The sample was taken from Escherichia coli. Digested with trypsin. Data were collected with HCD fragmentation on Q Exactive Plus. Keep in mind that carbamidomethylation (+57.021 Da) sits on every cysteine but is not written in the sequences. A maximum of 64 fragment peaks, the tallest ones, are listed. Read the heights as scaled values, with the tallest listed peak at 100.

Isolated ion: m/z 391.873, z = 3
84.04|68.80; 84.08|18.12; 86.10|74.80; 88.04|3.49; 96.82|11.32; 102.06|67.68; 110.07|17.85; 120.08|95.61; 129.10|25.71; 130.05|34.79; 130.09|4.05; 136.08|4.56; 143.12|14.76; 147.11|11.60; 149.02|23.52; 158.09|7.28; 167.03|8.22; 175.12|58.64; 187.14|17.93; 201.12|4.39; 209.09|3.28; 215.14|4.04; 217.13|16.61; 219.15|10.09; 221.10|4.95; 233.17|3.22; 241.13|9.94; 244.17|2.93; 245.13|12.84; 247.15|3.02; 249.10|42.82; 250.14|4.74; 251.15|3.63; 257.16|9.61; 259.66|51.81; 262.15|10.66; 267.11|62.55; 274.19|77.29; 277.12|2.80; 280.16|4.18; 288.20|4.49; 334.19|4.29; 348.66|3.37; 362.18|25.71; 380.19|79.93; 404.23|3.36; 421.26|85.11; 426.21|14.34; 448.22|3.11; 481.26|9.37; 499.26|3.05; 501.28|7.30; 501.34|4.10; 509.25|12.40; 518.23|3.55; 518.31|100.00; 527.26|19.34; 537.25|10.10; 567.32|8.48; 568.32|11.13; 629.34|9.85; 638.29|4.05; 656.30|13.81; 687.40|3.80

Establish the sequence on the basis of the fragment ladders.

The neutral mass of the precursor (m/z 391.873, 3+) is 1172.597 Da.

y series, read from the C-terminus, beginning at water plus a proton (19.018):
y1 175.12: +156.10 = R
y2 274.19: +99.07 = V
y3 421.26: +147.07 = F
y4 518.31: +97.05 = P
Mass difference, last y ion to MH+: 655.29 = residues left unassigned

b series | from N-terminus | start H+ (1.007):
b2 267.11: +266.10 = a gap that could be E + H
b3 380.19: +113.08 = L/I
b4 527.26: +147.07 = F
b5 656.30: +129.04 = E

Combined: {266.10}LFEPFVR. These steps give only the mass of each gap. Leu and Ile weigh the same, so both are written L.

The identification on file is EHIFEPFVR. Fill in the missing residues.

266.10 Da is EH, whose residues add up to 266.102.
The whole peptide comes to 1172.598 Da, against 1172.597 measured.

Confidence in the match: 99%
Fragment ions: Imm-E-H2O 84.04, Imm-L/I 86.10, a1 102.06, Imm-H 110.07, Imm-F 120.08, y1-NH3 158.09, y1 175.12, internal PF-CO 217.13, internal FV-CO 219.15, internal PF 245.13, internal FV 247.15, b2-H2O 249.10, internal HI 251.15, y2-NH3 257.16, y4^2 259.66, b2 267.11, y2 274.19, internal FE 277.12, b3-H2O 362.18, b3 380.19, y3-NH3 404.23, y3 421.26, a4 499.26, y4-NH3 501.28, b4-H2O 509.25, y4 518.31, b4 527.26, y5-H2O 629.34, b5-H2O 638.29, b5 656.30